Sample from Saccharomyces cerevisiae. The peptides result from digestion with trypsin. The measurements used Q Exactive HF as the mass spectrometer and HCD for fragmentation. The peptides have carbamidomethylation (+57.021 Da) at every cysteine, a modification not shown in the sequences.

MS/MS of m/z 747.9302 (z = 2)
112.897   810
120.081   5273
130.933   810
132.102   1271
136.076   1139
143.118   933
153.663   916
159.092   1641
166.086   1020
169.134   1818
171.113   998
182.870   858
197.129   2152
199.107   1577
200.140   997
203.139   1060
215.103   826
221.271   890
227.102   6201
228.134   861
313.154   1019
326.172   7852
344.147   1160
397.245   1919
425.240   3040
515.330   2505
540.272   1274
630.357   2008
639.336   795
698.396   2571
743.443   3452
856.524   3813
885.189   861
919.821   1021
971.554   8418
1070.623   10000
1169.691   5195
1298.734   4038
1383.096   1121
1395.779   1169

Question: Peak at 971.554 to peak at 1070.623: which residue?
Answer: The two peaks differ by 99.069; this matches valine (V), residue mass 99.068.

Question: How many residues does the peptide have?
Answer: A total of 13 residues.

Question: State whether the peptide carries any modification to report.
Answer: No, nothing to report.

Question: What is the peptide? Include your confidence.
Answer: VPEVVDLIDNLLR
Conf.: 99%

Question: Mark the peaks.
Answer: 515.330 [y4], 630.357 [y5], 743.443 [y6], 856.524 [y7], 971.554 [y8], 1070.623 [y9], 1169.691 [y10], 1298.734 [y11], 1395.779 [y12], 698.396 [y12^2+], 197.129 [b2], 326.172 [b3], 425.240 [b4], 639.336 [b6], 169.134 [a2], 397.245 [a4], 199.107 [internal PE-CO], 200.140 [internal NL-CO], 215.103 [internal VD], 227.102 [internal PE], 228.134 [internal NL]

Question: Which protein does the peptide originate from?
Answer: Casein kinase II subunit alpha' (CKA2, P19454), residues 304 to 316.